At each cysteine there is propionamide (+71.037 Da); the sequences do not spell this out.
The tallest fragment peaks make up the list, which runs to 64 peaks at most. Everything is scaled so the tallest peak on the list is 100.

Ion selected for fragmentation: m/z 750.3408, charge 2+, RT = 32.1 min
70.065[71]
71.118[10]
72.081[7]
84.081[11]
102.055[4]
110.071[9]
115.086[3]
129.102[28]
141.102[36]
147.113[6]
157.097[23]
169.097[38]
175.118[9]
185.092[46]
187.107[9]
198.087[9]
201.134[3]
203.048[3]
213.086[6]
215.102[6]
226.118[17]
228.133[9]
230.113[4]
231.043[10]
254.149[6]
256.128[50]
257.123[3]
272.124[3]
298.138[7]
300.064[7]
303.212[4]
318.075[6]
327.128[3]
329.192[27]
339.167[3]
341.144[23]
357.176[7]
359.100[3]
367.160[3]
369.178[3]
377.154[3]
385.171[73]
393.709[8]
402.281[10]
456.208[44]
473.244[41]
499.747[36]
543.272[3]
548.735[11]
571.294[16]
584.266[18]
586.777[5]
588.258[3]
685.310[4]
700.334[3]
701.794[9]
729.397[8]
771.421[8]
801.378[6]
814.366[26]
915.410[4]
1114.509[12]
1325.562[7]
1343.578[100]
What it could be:
1) GVPAGN(+0.98)SDTEGGQPGR - 95%
PTMs: deamidation on N6; Error: +1.5 ppm; Bonds covered: 8 of 15; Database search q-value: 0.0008; Protein: Apoptotic chromatin condensation inducer in the nucleus (ACIN1, Q9UKV3); Position in protein: 832-847; Measured neutral mass: 1498.667 Da; Order not fixed by the main ion series: G1-V2, A4-S7, G11-Q13, P14-G15
Peak labels:
| m/z | ion |
|---|---|
| 70.065 | Imm-P |
| 72.081 | Imm-V |
| 102.055 | Imm-E |
| 129.102 | a(2)+ |
| 157.097 | b(2)+ |
| 175.118 | y(1)+ |
| 226.118 | int(PAG) |
| 254.149 | b(3)+ |
| 329.192 | y(3)+ |
| 341.144 | int(PAGN(+0.98)) |
| 571.294 | y(6)+ |
| 584.266 | b(7)+ |
| 700.334 | y(7)+ |
| 801.378 | y(8)+ |
| 1325.562 | b(15)+ |
| 1343.578 | y(14)+ |

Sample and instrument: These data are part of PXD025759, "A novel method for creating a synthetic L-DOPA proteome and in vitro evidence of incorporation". The sample was sourced from Homo sapiens. Recorded for this sample: strain: SH-SY5Y; material: cell lysate tryptic digest (pooled, untreated cells); treatment: none (unconverted control digest); dose: none. Enzyme: trypsin. Instrument: Q Exactive.